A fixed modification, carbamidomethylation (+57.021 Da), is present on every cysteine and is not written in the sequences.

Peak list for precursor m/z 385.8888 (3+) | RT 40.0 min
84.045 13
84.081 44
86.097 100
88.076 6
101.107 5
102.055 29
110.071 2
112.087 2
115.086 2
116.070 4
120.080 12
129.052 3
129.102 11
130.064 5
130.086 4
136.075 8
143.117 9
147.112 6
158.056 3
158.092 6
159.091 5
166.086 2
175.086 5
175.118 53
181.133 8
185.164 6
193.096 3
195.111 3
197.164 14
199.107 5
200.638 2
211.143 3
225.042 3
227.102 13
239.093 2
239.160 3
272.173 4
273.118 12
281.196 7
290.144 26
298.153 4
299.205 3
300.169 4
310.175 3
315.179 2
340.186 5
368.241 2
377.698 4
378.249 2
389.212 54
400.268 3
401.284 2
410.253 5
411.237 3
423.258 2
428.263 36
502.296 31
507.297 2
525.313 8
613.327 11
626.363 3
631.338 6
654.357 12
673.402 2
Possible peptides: {"KWLPELVDR": 0.99}
Molecular formula: C54H86N14O14; Theoretical neutral mass: 1154.6448 Da; Error: -0.2 ppm; Share of listed intensity explained: 76%; Bond coverage: 7 of 8; Neutral mass: 1154.645 Da; Order taken from the database: K1-W2
Assigned peaks:
- 84.045: E-H2O immonium
- 84.081: K-NH3 immonium
- 86.097: L/I immonium
- 101.107: a1
- 102.055: E immonium
- 112.087: R-NH3 immonium
- 158.092: b2^2
- 159.091: W immonium
- 175.118: y1
- 195.111: y3^2
- 199.107: internal PE-CO
- 211.143: internal LP
- 227.102: internal PE
- 272.173: internal WL-CO
- 273.118: y2-NH3
- 290.144: y2
- 298.153: b2-NH3
- 300.169: internal WL
- 315.179: b2
- 340.186: internal LPE
- 389.212: y3
- 400.268: a3
- 410.253: b3-H2O
- 411.237: b3-NH3
- 428.263: b3
- 502.296: y4
- 525.313: b4
- 613.327: y5-H2O
- 626.363: a5
- 631.338: y5
- 654.357: b5

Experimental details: Experimental condition: genotype: wild type; material: liver. Enzymatic digestion was performed using trypsin. Fragmentation | HCD.